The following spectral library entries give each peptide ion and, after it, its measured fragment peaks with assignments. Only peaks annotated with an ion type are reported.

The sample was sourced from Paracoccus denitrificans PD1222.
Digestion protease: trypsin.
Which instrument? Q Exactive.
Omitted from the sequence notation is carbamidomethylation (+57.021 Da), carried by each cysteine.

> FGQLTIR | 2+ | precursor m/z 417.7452
74.061	6	imm T
84.045	8	imm Q-NH3
86.097	43	imm L/I
101.072	18	imm Q
120.081	100	imm F
158.093	5	y1-NH3
175.119	26	y1
177.102	7	a2
205.097	9	b2
288.204	4	y2
306.695	8	y5-H2O++
333.156	5	b3
389.252	13	y3
502.334	16	y4
613.372	3	y5-NH3
630.393	10	y5
670.394	5	y6-NH3
687.415	22	y6
Estimated confidence: near certain